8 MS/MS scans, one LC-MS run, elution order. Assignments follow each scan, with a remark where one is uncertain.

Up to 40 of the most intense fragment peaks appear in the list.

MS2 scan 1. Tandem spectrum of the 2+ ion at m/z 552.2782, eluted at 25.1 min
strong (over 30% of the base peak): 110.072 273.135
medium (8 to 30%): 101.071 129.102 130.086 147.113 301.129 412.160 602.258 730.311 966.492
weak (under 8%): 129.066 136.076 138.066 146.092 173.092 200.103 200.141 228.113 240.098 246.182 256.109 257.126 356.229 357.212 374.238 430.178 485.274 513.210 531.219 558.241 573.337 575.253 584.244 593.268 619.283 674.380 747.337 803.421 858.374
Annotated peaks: 101.071 Imm-Q, 110.072 Imm-H, 129.102 y1-H2O, 130.086 y1-NH3, 136.076 Imm-Y, 147.113 y1, 173.092 internal TA, 200.103 internal AQ, 246.182 y2, 257.126 internal QQ, 273.135 a2, 301.129 b2, 356.229 y3-H2O, 357.212 y3-NH3, 374.238 y3, 412.160 b3-H2O, 430.178 b3, 485.274 y4-NH3, 513.210 b4-H2O, 531.219 b4, 573.337 y5, 584.244 b5-H2O, 602.258 b5, 674.380 y6, 730.311 b6, 803.421 y7, 858.374 b7, 966.492 y8
Putative IDs: {"HYETAQQVK": 0.99}
Molecular formula: C48H74N14O16 | Monoisotopic mass: 1102.5407 Da | Bonds covered: 8 of 8 | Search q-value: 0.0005 | Measured neutral mass: 1102.542 Da | Cleavage: one end was not made by the enzyme

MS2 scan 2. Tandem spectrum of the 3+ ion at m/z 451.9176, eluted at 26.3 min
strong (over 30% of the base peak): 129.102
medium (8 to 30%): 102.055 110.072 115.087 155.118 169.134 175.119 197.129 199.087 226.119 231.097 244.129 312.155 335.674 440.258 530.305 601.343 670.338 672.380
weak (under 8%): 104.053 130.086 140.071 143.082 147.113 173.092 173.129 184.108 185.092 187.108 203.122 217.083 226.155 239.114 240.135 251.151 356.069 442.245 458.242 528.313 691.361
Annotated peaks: 102.055 Imm-E, 231.097 y2, 335.674 y6 2+, 440.258 y8-H2O 2+, 670.338 y6
Putative IDs: {"KAAEGVKPVDKPD": 0.55, "other": 0.45}
Measured neutral mass: 1352.731 Da

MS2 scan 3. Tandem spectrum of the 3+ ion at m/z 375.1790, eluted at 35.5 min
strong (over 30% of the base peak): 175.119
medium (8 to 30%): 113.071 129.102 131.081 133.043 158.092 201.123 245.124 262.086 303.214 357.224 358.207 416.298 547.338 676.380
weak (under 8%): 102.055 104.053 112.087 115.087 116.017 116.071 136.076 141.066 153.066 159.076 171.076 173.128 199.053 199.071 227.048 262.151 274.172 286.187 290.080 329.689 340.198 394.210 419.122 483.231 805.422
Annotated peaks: 102.055 Imm-E, 104.053 Imm-M, 112.087 Imm-R-NH3, 131.081 a2, 133.043 Imm-C(cam), 141.066 b2-H2O, 158.092 y1-NH3, 159.076 b2, 175.119 y1, 262.086 internal TC(+57.02), 274.172 y4 2+, 286.187 y2-NH3, 290.080 internal C(+57.02)E, 303.214 y2, 329.689 y5-H2O 2+, 394.210 y6-H2O 2+, 416.298 y3, 419.122 internal C(+57.02)EE, 483.231 y7 2+, 547.338 y4, 676.380 y5, 805.422 y6
Putative IDs: {"GTC(+57.02)EEMIKR": 0.50, "GTC(+57.02)EEMLKR": 0.50}
The I/L forms fit the peaks equally well.
Measured neutral mass: 1122.515 Da

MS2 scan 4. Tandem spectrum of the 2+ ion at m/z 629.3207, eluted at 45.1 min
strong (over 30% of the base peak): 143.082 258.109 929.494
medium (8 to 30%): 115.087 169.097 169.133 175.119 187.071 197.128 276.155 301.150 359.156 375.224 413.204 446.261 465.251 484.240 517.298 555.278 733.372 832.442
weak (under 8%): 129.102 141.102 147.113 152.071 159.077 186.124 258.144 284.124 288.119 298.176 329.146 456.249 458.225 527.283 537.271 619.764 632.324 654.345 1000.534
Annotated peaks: 115.087 a2, 129.102 y1-H2O, 141.102 internal AP-CO, 143.082 b2, 147.113 y1, 159.077 internal AD-CO, 169.097 internal AP, 169.133 internal PV-CO, 187.071 internal AD, 197.128 internal PV, 258.109 b3, 258.144 y2-H2O, 276.155 y2, 284.124 internal DAP, 288.119 internal TDA, 298.176 internal PVT, 301.150 a4, 329.146 b4, 359.156 internal TDAA, 375.224 y3, 413.204 internal PVTD, 446.261 y4, 456.249 y9-H2O 2+, 465.251 y9 2+, 484.240 internal PVTDA, 517.298 y5, 555.278 internal PVTDAA, 632.324 y6, 733.372 y7, 832.442 y8, 929.494 y9, 1000.534 y10
Putative IDs: {"AADAPVTDAAVEK": 0.99}
Molecular formula: C53H88N14O21 | Monoisotopic mass: 1256.6248 Da | Bonds covered: 11 of 12 | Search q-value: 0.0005 | Measured neutral mass: 1256.627 Da | Cleavage: one end was not made by the enzyme

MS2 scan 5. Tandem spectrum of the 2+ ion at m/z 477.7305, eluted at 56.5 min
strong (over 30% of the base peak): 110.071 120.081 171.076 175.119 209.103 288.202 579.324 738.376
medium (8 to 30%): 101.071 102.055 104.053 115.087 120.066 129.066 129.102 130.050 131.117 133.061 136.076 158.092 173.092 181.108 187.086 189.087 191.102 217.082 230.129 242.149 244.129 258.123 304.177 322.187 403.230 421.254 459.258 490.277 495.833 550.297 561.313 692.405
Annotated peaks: 120.081 Imm-F, 158.092 y1-NH3, 175.119 y1, 189.087 a2, 217.082 b2, 288.202 y2, 403.230 y3, 550.297 y4, 738.376 y6
Putative IDs: {"TDSTFDLR": 0.99}
Molecular formula: C40H63N11O16 | Monoisotopic mass: 953.4454 Da | Bonds covered: 5 of 7 | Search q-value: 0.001 | Measured neutral mass: 953.446 Da | Cleavage: one end was not made by the enzyme

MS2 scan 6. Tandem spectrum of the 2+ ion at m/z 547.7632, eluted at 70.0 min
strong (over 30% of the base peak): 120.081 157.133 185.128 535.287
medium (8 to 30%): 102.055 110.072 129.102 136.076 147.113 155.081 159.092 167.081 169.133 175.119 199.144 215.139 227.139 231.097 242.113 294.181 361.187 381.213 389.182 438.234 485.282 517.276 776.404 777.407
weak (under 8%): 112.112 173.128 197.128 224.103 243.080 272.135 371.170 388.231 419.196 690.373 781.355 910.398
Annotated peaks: 102.055 Imm-E, 120.081 Imm-F, 129.102 y1-H2O, 147.113 y1, 155.081 internal PG, 157.133 a2, 185.128 b2, 224.103 internal PGS-H2O, 242.113 internal PGS, 294.181 y2, 381.213 y3, 389.182 internal PGSF, 438.234 y4, 517.276 y5-H2O, 535.287 y5, 781.355 y7, 910.398 y8
Putative IDs: {"ALEMDPGSFK": 0.99}
Molecular formula: C48H75N11O16S | Monoisotopic mass: 1093.5114 Da | Bonds covered: 7 of 9 | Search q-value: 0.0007 | Measured neutral mass: 1093.512 Da | Cleavage: one end was not made by the enzyme

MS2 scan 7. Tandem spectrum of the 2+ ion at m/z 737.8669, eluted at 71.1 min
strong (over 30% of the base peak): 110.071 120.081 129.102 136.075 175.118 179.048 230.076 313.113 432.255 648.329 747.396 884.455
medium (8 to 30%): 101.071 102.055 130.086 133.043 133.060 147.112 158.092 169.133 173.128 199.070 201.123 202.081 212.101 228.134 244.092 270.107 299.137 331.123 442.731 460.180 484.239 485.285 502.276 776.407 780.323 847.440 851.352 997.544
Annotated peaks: 110.071 Imm-H, 120.081 Imm-F, 158.092 y1-NH3, 173.128 internal VT-CO, 175.118 y1, 201.123 internal VT, 202.081 a2, 230.076 b2, 313.113 b3-H2O, 331.123 b3, 432.255 y4, 442.731 y8 2+, 460.180 b4-H2O, 648.329 y6, 747.396 y7, 884.455 y8, 997.544 y9
Putative IDs: {"NDTFIHVTDLSGR": 0.99}
Molecular formula: C63H99N19O22 | Monoisotopic mass: 1473.7212 Da | Bonds covered: 8 of 12 | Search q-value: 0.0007 | Measured neutral mass: 1473.719 Da | Cleavage: one end was not made by the enzyme

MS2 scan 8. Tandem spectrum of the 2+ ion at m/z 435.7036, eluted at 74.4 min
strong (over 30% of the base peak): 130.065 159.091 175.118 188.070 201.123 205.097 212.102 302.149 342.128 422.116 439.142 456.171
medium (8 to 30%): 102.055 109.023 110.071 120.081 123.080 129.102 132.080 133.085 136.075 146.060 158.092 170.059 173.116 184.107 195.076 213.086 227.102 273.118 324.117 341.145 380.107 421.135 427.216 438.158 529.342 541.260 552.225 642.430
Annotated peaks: 102.055 Imm-E, 159.091 Imm-W, 184.107 a2, 195.076 b2-NH3, 205.097 y1, 212.102 b2, 302.149 y2, 324.117 b3-NH3, 341.145 b3, 342.128 internal PED, 438.158 b4-H2O, 439.142 b4-NH3, 456.171 b4, 552.225 b5-NH3
Putative IDs: {"NPEDIPW": 0.98}
Molecular formula: C40H55N9O13 | Monoisotopic mass: 869.3919 Da | Bonds covered: 5 of 6 | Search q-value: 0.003 | Measured neutral mass: 869.393 Da | Cleavage: one end was not made by the enzyme

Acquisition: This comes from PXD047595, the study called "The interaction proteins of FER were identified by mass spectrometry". The specimen is from Arabidopsis thaliana. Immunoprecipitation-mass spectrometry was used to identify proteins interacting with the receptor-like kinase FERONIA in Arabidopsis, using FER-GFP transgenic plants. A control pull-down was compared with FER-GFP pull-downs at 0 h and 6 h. Enzymatic digestion was performed using trypsin. Instrument and fragmentation method: Q Exactive Plus, HCD.